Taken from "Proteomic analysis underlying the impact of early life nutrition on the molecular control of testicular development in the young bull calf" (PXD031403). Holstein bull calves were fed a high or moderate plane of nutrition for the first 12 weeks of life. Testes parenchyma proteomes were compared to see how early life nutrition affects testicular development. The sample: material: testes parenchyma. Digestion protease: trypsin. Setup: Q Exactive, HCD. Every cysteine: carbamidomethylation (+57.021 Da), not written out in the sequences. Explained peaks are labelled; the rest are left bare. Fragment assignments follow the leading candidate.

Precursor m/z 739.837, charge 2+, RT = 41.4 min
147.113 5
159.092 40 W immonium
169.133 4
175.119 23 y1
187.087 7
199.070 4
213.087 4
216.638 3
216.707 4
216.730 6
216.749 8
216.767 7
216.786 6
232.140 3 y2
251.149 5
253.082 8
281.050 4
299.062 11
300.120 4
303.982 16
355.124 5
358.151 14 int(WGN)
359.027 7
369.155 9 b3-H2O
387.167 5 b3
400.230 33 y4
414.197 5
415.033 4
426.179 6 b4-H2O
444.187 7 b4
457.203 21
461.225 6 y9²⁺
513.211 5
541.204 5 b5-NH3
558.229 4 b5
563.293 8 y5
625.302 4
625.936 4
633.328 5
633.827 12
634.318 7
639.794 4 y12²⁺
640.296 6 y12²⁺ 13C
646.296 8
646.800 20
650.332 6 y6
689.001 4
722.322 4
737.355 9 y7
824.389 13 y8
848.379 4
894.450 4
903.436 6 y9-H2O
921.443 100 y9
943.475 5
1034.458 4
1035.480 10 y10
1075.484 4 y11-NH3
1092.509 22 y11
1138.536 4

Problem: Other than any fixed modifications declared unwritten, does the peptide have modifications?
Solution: Nope.

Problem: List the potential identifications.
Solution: EAWGNPSSSYPAGR, probability 99%